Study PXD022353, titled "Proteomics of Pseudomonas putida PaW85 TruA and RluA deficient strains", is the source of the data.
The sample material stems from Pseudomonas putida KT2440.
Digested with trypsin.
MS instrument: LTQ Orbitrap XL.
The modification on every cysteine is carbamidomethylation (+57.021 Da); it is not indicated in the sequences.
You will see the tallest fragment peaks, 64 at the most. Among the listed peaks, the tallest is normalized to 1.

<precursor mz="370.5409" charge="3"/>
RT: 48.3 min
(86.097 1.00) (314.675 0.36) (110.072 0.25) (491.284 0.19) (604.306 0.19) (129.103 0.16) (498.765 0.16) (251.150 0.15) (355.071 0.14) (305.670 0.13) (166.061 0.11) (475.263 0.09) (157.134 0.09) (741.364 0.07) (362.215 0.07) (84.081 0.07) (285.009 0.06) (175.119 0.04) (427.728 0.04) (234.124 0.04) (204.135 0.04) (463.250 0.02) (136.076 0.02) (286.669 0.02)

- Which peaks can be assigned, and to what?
  175.119  y1
475.263  y5
604.306  y6
741.364  y7
427.728  y8^2
463.250  y9^2
498.765  y10^2
157.134  a2
251.150  internal LH
86.097  imm L/I
110.072  imm H

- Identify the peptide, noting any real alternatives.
    IAALHESGGVR [99%]

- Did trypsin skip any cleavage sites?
  There are none.

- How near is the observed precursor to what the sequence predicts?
  By calculation the m/z is 370.5402, which means an error of +1.8 ppm.

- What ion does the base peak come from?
  That's imm L/I at m/z 86.097, in other words the immonium ion of leucine or isoleucine.

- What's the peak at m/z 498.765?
  That peak, m/z 498.765, is y10^2: the last 10 residues (AALHESGGVR), charge 2+.